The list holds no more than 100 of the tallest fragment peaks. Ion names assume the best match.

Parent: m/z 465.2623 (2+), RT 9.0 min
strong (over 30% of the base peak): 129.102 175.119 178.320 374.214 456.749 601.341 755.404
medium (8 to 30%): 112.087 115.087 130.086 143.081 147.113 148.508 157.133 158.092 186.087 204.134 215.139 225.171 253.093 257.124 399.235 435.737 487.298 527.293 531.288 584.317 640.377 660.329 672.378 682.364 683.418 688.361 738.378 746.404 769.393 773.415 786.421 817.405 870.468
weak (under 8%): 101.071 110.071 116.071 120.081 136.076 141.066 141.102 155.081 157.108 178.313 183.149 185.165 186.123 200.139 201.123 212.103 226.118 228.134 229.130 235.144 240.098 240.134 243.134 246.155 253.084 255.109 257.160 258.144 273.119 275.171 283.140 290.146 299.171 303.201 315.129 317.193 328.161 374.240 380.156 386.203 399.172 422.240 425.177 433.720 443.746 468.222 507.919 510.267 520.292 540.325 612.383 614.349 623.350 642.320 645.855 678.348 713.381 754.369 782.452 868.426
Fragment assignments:
175.119,y1
290.146,y2
531.288,y4
660.329,y5
773.415,y6
399.235,b3
527.293,b4
640.377,b5
755.404,b6
157.108,y1-H2O
158.092,y1-NH3
273.119,y2-NH3
386.203,y3-NH3
642.320,y5-H2O
510.267,b4-NH3
623.350,b5-NH3
738.378,b6-NH3
612.383,a5
456.749,precursor-NH3^2+
101.071,immonium Q
112.087,immonium R-NH3
Candidates:
  RIEQLDR (0.95)
Monoisotopic mass: 928.5090 Da
Intensity explained: 36%
Bonds covered: 6 of 6
Observed mass: 928.510 Da

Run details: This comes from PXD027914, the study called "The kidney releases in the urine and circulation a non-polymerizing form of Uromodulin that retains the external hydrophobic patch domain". Sample details: organism: Homo sapiens; method: Orbitrap Fusion Lumos, trypsin digest, EThcD. enzyme=trypsin. MS2 fragmentation method: HCD.